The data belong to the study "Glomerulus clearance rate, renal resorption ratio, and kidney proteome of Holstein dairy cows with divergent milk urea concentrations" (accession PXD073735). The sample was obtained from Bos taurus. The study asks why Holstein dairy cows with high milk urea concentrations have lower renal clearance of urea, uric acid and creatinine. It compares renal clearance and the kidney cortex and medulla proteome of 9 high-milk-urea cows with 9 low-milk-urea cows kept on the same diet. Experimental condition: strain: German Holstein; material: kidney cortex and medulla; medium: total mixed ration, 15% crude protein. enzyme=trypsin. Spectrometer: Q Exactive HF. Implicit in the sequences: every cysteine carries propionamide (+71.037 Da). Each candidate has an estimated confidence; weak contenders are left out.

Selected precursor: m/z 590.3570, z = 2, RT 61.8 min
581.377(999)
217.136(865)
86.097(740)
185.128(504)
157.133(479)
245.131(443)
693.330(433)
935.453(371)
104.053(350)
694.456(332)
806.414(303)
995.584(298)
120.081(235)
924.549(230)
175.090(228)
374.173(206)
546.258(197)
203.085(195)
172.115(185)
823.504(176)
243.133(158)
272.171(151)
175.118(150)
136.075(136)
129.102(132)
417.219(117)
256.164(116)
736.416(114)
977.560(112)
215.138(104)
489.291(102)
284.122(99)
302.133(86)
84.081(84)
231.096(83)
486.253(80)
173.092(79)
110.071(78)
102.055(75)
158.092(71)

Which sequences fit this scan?
ALATQ(deam)LPVLPR
ID confidence: almost certain
Could also be: none in contention

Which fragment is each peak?
y_5 581.377, Imm-L/I 86.097, b_2 185.128, a_2 157.133, y_6 694.456, y_9 995.584, y_8 924.549, y_7 823.504, internal Q(deam)L 243.133, y_2 272.171, y_1 175.118, b_3 256.164, y_9-18 977.560, internal Q(deam)L-28 215.138, y_9-18^2+ 489.291, internal ATQ(deam)-18 284.122, internal ATQ(deam) 302.133, internal TQ(deam) 231.096, b_5 486.253, internal AT 173.092, y_1-17 158.092

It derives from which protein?
Oxaloacetate tautomerase FAHD2B, mitochondrial (FAHD2B, Q2KIB0), residues 83 to 93 (other genes whose proteins hold it: 1).

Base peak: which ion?
The ion y_5 accounts for m/z 581.377: the last 5 residues (PVLPR), charge 1+.

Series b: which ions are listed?
b2, b3 and b5.

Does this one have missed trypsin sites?
Missed cleavages: none.